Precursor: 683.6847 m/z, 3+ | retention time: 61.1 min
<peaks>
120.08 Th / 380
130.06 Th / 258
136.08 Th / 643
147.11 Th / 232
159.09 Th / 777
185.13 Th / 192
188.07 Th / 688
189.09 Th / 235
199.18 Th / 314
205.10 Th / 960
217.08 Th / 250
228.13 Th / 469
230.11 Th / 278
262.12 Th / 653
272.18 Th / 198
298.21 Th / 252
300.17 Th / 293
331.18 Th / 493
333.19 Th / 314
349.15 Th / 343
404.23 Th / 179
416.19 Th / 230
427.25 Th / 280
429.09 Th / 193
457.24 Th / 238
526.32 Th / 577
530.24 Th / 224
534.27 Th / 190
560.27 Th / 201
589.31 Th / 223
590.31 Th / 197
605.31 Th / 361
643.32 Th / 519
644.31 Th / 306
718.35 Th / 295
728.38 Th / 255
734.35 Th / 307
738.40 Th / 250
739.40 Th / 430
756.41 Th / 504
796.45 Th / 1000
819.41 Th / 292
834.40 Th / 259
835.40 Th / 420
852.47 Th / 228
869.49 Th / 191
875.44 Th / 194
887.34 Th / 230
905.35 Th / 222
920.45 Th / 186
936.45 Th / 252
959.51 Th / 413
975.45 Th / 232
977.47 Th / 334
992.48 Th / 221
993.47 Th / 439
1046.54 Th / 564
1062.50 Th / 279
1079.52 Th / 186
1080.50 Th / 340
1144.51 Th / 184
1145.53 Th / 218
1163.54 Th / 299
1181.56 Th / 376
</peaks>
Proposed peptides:
* SELK(+8.01)DFFQSYGNVVELR(+10.01): firm, 99%
Chemical formula: C80[13C]12H139N17[15N]6O29 | Monoisotopic mass: 2048.0334 Da | Error: -0.5 ppm | Organism: Homo sapiens | Measured neutral mass: 2048.032 Da
Peak identities:
* 120.08 = Imm-F
* 136.08 = Imm-Y
* 185.13 = y_1
* 189.09 = a_2
* 217.08 = b_2
* 298.21 = y_2
* 427.25 = y_3
* 526.32 = y_4
* 796.45 = y_7
* 875.44 = b_7
* 1046.54 = y_9

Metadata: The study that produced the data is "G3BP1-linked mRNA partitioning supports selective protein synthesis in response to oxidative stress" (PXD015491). This sample is of Homo sapiens origin. The study asks how the stress granule nucleator G3BP1 partitions mRNAs and proteins under arsenite-induced oxidative stress in prostate cancer PC-3 cells. For proteomics, APEX proximity labelling compared heavy SILAC cells expressing APEX-G3BP1 with light SILAC cells expressing empty APEX vector, with or without arsenite. Biotinylated proteins were pulled down with streptavidin and the light and heavy samples were mixed per run. Sample details: strain: PC-3; material: cells; extract: streptavidin pull-down of APEX-biotinylated proteins; silac mix: light empty-vector APEX control and heavy APEX-G3BP1. Protein digestion was performed with trypsin. Peptides were fragmented with HCD and the spectra were recorded on Orbitrap Fusion Lumos.